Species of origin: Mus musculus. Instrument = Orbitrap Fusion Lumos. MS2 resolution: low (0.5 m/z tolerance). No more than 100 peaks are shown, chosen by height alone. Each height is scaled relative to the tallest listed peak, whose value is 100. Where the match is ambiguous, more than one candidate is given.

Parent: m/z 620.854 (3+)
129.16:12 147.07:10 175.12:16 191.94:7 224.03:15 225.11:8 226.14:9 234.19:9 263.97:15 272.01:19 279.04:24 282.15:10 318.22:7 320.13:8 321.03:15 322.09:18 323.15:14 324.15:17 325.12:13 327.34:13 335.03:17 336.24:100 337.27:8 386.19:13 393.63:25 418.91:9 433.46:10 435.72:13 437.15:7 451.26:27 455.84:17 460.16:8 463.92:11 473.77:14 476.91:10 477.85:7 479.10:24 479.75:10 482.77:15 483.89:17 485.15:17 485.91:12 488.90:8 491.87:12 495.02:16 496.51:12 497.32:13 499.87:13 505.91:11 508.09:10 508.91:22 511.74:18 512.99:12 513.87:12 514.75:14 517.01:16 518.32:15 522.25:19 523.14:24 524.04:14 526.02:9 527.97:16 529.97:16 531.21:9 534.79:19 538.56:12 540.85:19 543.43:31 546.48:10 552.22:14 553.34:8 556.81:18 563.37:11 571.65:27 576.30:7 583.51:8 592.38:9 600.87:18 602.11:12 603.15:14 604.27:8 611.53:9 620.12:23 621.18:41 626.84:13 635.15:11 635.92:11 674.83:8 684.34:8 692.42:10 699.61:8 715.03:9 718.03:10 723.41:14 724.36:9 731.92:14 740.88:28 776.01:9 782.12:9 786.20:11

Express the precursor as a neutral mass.
It is 1859.540 Da, since (m/z − 1.00728) × 3 gives that value.

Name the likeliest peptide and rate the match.
1. NS[Phospho]NS[Phospho]DS[Phospho]DDDERPNR (firm, 99%)

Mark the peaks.
- y1, 175.12
- b2 or b4^2, 282.15
- y5^2, 336.24
- y3, 386.19
- y7^2, 451.26
- y8^2, 508.91
- y9-H3PO4^2, 543.43
- y9^2, 592.38